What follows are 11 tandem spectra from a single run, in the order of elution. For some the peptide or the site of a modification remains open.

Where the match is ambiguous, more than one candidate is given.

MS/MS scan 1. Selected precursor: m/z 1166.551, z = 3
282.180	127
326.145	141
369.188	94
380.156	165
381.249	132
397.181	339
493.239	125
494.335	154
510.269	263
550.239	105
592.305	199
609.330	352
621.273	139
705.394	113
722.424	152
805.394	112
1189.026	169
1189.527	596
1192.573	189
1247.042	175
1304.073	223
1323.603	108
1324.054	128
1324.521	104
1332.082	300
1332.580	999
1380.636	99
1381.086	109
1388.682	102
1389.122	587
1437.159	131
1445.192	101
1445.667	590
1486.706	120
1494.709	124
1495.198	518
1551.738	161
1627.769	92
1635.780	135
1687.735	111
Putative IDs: {"NNPAIVIIGNN(deam)GQINYDHQNDGTTQALASC(cam)QR": 0.50, "NNPAIVIIGNNGQINYDHQN(deam)DGTTQALASC(cam)QR": 0.15, "NNPAIVIIGNNGQINYDHQ(deam)NDGTTQALASC(cam)QR": 0.10, "NNPAIVIIGN(deam)NGQINYDHQNDGTTQALASC(cam)QR": 0.05}
Neutral mass: 3496.631 Da
Peak assignments for the first candidate:
ion	m/z
internal PAI	282.180
b3	326.145
a4	369.188
b4-NH3	380.156
internal PAIV	381.249
b4	397.181
b5-NH3	493.239
internal PAIVI	494.335
b5	510.269
y4	550.239
b6-NH3	592.305
b6	609.330
y5	621.273
b7-NH3	705.394
b7	722.424
y7	805.394
y21++	1189.026
y11	1192.573
y24++	1332.082
y27++	1494.709

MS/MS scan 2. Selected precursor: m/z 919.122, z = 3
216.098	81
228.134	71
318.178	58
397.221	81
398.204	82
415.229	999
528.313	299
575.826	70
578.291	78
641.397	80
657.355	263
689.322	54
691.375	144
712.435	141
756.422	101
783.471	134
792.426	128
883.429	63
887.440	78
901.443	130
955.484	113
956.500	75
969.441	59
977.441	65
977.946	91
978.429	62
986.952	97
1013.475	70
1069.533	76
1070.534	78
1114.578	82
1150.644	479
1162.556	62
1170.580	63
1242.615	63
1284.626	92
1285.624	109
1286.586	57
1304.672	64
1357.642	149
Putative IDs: {"KGSFSALTYNTNIDEDNTAALLPNGK via the M+1 peak": 0.90}
Backbone bonds with an ion: 15 of 25; Neutral mass: 2754.344 Da (M+1 peak)
Peak assignments:
ion	m/z
internal NT	216.098
internal NI	228.134
y3	318.178
y4-H2O	397.221
y4-NH3	398.204
y4	415.229
y5	528.313
b6	578.291
y6	641.397
b7	691.375
y7	712.435
y8	783.471
b8	792.426
b9	955.484
b18-H2O++	977.441
b18-NH3++	977.946
b10	1069.533
b10 M+1	1070.534
b11	1170.580
y12	1242.615
b12	1284.626
b12 M+1	1285.624
y13	1357.642

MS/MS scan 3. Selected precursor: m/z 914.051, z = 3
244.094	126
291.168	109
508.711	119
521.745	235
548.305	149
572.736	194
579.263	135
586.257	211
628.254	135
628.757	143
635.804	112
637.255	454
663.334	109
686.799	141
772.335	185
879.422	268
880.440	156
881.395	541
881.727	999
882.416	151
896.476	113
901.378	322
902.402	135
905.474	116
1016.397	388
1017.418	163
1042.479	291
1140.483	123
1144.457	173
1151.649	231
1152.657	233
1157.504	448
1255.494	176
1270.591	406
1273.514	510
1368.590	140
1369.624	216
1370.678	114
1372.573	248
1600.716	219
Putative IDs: {"GRAEGDWEDQEVLDYFS(ph)DKESGK": 0.98}
Backbone bonds with an ion: 12 of 22; Neutral mass: 2739.131 Da
Peak assignments:
ion	m/z
internal DQ	244.094
y3	291.168
b9++	508.711
y9-H3PO4++	521.745
y5	548.305
b10++	572.736
y10-H3PO4++	579.263
b6	586.257
y10++	628.254
y10++ M+1	628.757
y11-H3PO4++	635.804
b11++	637.255
y6	663.334
b12++	686.799
b7	772.335
y8-H3PO4	879.422
precursor-H3PO4+++	881.395
precursor-H3PO4+++ M+1	881.727
b8	901.378
b9	1016.397
y9-H3PO4	1042.479
y9	1140.483
b10	1144.457
y10-H3PO4	1157.504
y10	1255.494
y11-H3PO4	1270.591
b11	1273.514
y11	1368.590
b12	1372.573
b14	1600.716

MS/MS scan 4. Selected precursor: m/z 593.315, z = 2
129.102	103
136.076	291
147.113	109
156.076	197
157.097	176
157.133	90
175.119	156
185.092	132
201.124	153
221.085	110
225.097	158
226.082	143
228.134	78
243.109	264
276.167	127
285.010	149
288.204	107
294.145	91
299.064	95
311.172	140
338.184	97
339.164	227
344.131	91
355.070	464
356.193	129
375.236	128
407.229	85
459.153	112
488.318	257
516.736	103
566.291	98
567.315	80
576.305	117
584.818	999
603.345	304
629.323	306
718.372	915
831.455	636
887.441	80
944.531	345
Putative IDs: {"SPSSFLLANLH": 0.45}
Neutral mass: 1184.615 Da
Peak assignments:
ion	m/z
y1	156.076
a2	157.097
b2	185.092
y5	567.315

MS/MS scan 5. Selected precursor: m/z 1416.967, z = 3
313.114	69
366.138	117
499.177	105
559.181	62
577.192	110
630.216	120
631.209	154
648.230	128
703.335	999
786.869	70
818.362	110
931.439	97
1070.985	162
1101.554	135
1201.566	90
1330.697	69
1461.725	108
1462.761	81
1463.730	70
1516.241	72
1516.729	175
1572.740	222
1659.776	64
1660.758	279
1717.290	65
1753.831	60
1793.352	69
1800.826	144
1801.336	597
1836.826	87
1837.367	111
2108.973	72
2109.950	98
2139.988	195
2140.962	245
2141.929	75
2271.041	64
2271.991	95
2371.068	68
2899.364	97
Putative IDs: unknown
Neutral mass: 4247.879 Da

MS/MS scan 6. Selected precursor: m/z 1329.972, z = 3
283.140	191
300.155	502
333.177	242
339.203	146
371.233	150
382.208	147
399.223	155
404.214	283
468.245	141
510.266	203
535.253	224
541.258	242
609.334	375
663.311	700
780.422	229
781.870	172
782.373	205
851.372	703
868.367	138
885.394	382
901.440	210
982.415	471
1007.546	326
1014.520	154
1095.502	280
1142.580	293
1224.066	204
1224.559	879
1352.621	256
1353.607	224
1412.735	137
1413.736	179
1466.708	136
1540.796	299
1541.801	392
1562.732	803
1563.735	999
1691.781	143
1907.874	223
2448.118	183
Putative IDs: {"AIDVPGQVQVYELQPSNLESEQPLQEIMGMGAMAADK via the M+1 peak": 0.50, "AIDVPGQVQVYELQPSNLESEQ(deam)PLQEIMGMGAMAADK": 0.30}
Neutral mass: 3986.894 Da (M+1 peak)
Peak assignments for the first candidate:
ion	m/z
internal PGQ	283.140
b3	300.155
y3	333.177
internal LQP	339.203
internal VPGQ	382.208
b4	399.223
y4	404.214
internal ELQP	468.245
internal PGQVQ	510.266
y5	535.253
internal PSNLE	541.258
internal PGQVQV	609.334
y7	663.311
b8	780.422
y15++	781.870
y15++ M+1	782.373
y9	851.372
y10	982.415
b10	1007.546
y11	1095.502
y23++	1224.066
y23++ M+1	1224.559
b13	1412.735
b13 M+1	1413.736
b14	1540.796
b14 M+1	1541.801
y15	1562.732
y15 M+1	1563.735

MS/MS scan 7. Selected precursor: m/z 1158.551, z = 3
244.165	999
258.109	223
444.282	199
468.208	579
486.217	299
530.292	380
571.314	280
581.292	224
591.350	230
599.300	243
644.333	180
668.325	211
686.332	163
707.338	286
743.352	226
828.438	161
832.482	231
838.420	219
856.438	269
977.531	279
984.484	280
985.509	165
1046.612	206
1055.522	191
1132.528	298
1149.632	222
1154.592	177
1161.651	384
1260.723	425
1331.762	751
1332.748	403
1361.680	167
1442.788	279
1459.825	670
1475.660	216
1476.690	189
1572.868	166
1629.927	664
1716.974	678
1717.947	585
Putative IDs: {"SKEEPLFTFNLDEFVTVDEVMEDINPSQAK via the M+2 peak": 0.50, "SKEEPLFTFN(deam)LDEFVTVDEVMEDINPSQAK via the M+1 peak": 0.10}
Neutral mass: 3472.631 Da (M+2 peak)
Peak assignments for the first candidate:
ion	m/z
y5	530.292
y6	644.333
y10	1132.528
y13	1475.660

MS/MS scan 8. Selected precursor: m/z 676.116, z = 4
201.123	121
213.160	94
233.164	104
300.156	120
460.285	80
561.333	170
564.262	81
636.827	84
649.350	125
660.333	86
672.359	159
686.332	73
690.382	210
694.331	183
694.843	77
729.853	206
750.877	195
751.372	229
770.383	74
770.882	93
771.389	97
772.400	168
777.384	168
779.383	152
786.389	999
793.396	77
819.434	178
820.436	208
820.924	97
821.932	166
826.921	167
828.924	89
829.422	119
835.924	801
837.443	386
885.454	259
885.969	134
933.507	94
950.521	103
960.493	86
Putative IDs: not identified
Neutral mass: 2700.435 Da

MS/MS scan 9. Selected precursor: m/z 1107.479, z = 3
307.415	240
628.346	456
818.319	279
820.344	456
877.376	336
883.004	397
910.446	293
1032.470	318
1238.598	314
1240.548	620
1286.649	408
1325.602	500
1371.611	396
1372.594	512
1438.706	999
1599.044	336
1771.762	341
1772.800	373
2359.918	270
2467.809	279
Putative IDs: {"AEEDEFVVLAC(cam)DGIWDVMSNEDLC(cam)EFVK via the M+1 peak": 0.60}
Neutral mass: 3319.415 Da (M+1 peak)
Peak assignments:
ion	m/z
b7	820.344
y14-H2O++	877.376
y7	910.446
b9	1032.470
y10	1240.548
y11	1371.611
y14	1771.762

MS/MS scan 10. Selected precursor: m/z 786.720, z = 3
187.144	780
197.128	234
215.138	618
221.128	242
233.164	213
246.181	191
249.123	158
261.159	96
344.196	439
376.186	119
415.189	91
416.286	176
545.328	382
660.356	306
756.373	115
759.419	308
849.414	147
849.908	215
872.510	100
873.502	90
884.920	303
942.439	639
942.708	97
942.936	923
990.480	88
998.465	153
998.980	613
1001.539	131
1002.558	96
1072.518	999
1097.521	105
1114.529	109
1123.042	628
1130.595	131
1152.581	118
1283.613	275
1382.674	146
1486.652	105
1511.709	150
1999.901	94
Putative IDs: {"ITFLDAWEVMEELVDEGLVK plus a sodium ion in place of a proton (+21.982 Da), site not determined": 0.90}
Neutral mass: 2357.138 Da
Peak assignments:
ion	m/z
a2	187.144
b2-H2O	197.128
b2	215.138
internal TF-CO	221.128
internal FL-CO	233.164
y2	246.181
internal TF	249.123
internal FL	261.159
b3-H2O	344.196
internal FLD	376.186
y4	416.286
y5	545.328
y6	660.356
y13++	756.373
y7	759.419
y14++	849.414
y14++ M+1	849.908
y8	872.510
y15++	884.920
y16++	942.439
y16++ M+1	942.936
y17-NH3++	990.480
y17++	998.980
y9	1001.539
y18++	1072.518
y19-NH3++	1114.529
y19++	1123.042
y10	1152.581
y11	1283.613
y12	1382.674
b12	1486.652
y13	1511.709
b17	1999.901

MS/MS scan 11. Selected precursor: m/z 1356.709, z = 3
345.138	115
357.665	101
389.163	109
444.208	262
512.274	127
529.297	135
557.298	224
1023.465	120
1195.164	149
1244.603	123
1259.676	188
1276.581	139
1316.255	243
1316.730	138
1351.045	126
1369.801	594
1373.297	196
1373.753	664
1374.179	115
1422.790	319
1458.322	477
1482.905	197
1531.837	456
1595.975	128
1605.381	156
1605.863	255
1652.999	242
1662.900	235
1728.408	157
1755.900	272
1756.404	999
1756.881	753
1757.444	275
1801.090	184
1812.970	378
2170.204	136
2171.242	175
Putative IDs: {"VTDQLGEDFFAVDLEAFLQEFGLLPEKEVLVLTSVR via the M+1 peak": 0.70, "VTDQLGEDFFAVDLEAFLQ(deam)EFGLLPEKEVLVLTSVR": 0.15}
Neutral mass: 4067.105 Da (M+1 peak)
Peak assignments for the first candidate:
ion	m/z
b4	444.208
a5	529.297
b5	557.298
y12	1369.801
y25++	1422.790
y26++	1458.322
y13	1482.905
y27++	1531.837
y14	1595.975
y28++	1605.381
y15	1652.999
y29++	1662.900
y31++	1755.900
y31++ M+1	1756.404

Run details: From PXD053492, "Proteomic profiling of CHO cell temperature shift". The sample originates from Cricetulus griseus. The sample: strain: CHO-K1 (monoclonal antibody producing); material: cells; medium: SFM-II; treatment: temperature shift to 31 °C. Proteins were digested with trypsin. The peptide ions were fragmented by HCD; the mass spectrometer was Orbitrap Eclipse.